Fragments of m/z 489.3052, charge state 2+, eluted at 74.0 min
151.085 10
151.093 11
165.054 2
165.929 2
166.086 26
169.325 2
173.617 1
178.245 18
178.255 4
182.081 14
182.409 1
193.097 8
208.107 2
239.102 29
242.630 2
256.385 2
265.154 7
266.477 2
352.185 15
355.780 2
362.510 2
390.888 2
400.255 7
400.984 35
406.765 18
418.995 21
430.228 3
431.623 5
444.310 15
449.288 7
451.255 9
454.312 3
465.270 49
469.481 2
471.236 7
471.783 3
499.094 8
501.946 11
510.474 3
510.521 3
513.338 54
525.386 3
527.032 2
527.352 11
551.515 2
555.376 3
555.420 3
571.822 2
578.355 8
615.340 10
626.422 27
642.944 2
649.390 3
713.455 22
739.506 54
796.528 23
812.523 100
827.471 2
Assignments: 182.081: y1, 239.102: y2, 352.185: y3, 465.270: y4, 578.355: y5, 649.390: y6, 400.255: b4, 513.338: b5, 626.422: b6, 739.506: b7, 796.528: b8
Proposed peptides:
1. KSLALLLGY [very high]
PTMs: none
Molecular formula: C47H80N10O12
Calculated monoisotopic mass: 976.5957 Da
Precursor mass error: +0.1 ppm
Share of listed intensity explained: 40%
Bonds covered: 6 of 8
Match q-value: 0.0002
Protein: Mortality factor 4-like protein 2 (MORF4L2, Q15014)
Position in protein: 247-255
Taxon: Homo sapiens
Neutral mass: 976.596 Da
Stretches of unproven order: K1-L3

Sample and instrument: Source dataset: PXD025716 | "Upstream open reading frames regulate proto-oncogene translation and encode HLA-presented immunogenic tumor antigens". The analysed material came from Homo sapiens. HLA class I immunoaffinity purification with pan-HLA antibody W6/32 from CD34-enriched progenitor cells; peptides separated on 25 cm PepMap nano-LC column, 90 min gradient, Orbitrap Fusion Lumos, data-dependent top-speed CID, m/z 400–650. The sample: material: CD34-enriched hematopoietic progenitor cells from mobilized blood; clinical group: benign (no hematological malignancy); extract: HLA class I peptides (W6/32 immunoaffinity); method: nano-LC-MS/MS, Orbitrap Fusion Lumos, CID, positive. Take into account that no protease digestion was applied to these peptides. The experiment used CID for fragmentation.